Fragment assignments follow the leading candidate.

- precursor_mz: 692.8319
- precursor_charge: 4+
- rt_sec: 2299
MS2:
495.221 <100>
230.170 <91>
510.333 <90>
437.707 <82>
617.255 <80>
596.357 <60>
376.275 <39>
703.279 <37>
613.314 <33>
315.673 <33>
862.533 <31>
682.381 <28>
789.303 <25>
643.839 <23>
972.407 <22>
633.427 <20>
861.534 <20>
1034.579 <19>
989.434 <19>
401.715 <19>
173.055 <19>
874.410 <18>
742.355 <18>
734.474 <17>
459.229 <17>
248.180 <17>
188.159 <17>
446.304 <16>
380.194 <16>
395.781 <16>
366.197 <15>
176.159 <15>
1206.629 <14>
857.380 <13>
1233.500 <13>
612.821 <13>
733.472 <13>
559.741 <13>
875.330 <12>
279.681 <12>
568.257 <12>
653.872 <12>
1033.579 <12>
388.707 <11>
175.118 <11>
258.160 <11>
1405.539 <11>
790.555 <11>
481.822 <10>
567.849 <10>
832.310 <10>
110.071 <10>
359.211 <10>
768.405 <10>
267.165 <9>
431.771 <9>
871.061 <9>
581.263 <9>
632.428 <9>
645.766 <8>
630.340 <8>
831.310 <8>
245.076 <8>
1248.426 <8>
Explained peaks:
  376.275 y1
  790.555 y3
  395.781 y3²⁺
  446.304 y4²⁺
  481.822 y5²⁺
  510.333 y6²⁺
  567.849 y7²⁺
  596.357 y8²⁺
  653.872 y9²⁺
  682.381 y10²⁺
  768.405 y12²⁺
  359.211 b1
  258.160 b2²⁺
  630.340 b3
  315.673 b3²⁺
  380.194 b4²⁺
  874.410 b5
  437.707 b5²⁺
  989.434 b6
  495.221 b6²⁺
  559.741 b7²⁺
  1233.500 b8
  617.255 b8²⁺
  645.766 b9²⁺
  1405.539 b10
  703.279 b10²⁺
  789.303 b12²⁺
  875.330 b14²⁺
  613.314 b3-NH3
  742.355 b4-NH3
  857.380 b5-NH3
  972.407 b6-NH3
  173.055 internal DG
  245.076 internal DE
  230.170 intact tag
Candidate peptides:
1) (+229.16)-ERDEDDEDGDGDGDGATGK(+229.16)K(+229.16) (confidence 0.99)
Modified residues: a TMT 6/10/11-plex tag on the N-terminus, a TMT 6/10/11-plex tag on K19 and a TMT 6/10/11-plex tag on K20
Explained intensity: 71%
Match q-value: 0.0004
Species: Homo sapiens
Precursor neutral mass: 2767.298 Da
Order not fixed by the main ion series: G18-K19

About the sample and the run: Origin (species): Homo sapiens. Conditions of this sample: material: biliary tract cancer cells; strain: KKU-055; time: 30 min; extract: Fe(III)-IMAC phosphopeptide enrichment. Proteins were cut into peptides with trypsin. For these measurements the instrument was Q Exactive.